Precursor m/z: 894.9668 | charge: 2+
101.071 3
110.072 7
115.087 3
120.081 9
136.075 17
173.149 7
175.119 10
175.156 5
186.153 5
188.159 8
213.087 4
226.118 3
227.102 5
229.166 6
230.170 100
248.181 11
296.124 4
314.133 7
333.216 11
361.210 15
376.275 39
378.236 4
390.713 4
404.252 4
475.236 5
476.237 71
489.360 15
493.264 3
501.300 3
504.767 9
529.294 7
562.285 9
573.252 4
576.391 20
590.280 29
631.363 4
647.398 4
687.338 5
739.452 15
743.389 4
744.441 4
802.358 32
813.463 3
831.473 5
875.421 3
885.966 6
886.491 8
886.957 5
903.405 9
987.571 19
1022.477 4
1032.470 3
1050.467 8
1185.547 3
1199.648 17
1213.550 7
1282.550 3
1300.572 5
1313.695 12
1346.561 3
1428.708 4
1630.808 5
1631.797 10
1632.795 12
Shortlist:
1) (tmt)-MDNPDTFYSLK(tmt), 0.99
Calculated mass: 1787.9170 Da | Precursor mass error: +1.2 ppm | Bond coverage: 10 of 10 | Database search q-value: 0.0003 | Stretches of unproven order: none
Explained peaks: 120.081 [imm(F)]; 136.075 [imm(Y)]; 213.087 [int PD]; 230.170 [cleaved tag]; 296.124 [int PDT-18]; 314.133 [int PDT]; 333.216 [a1]; 361.210 [b1]; 376.275 [y1]; 476.237 [b2]; 489.360 [y2]; 562.285 [a3]; 573.252 [b3-17]; 576.391 [y3]; 590.280 [b3]; 687.338 [b4]; 739.452 [y4]; 802.358 [b5]; 885.966 [p-18^2]; 903.405 [b6]; 987.571 [y6]; 1022.477 [a7]; 1032.470 [b7-18]; 1050.467 [b7]; 1199.648 [y8]; 1282.550 [b9-18]; 1300.572 [b9]; 1313.695 [y9]; 1428.708 [y10]

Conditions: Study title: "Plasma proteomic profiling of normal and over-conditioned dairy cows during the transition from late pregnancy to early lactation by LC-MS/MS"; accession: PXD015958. The sample was prepared from Bos taurus. Experimental condition: strain: Holstein; material: blood plasma. Protease for the digest: trypsin. Instrument = Q Exactive Plus.